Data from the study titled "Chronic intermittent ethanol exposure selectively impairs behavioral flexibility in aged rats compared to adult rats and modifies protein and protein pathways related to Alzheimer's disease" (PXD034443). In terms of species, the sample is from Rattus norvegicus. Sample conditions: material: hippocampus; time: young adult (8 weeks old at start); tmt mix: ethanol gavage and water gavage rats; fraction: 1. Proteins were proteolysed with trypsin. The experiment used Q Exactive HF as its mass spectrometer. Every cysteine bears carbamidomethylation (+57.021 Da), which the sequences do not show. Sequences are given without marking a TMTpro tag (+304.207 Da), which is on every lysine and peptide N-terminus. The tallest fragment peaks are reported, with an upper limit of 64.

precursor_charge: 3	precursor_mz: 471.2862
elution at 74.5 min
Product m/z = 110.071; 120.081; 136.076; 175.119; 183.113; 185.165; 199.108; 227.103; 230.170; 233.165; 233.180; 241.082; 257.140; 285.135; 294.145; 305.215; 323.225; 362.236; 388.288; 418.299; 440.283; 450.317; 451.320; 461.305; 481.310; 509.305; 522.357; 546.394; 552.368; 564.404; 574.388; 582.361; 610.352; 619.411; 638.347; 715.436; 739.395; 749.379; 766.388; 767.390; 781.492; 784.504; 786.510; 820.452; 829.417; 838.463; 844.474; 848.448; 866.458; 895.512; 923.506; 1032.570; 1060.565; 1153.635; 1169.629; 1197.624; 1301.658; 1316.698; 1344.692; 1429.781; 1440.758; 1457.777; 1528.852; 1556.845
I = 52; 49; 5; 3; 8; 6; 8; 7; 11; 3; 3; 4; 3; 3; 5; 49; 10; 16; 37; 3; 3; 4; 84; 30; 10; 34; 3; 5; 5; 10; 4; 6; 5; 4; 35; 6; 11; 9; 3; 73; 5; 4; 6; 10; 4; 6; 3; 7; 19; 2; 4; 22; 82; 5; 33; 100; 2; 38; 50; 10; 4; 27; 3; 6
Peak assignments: nothing assigned
Candidate: unidentified
Neutral mass: 1410.837 Da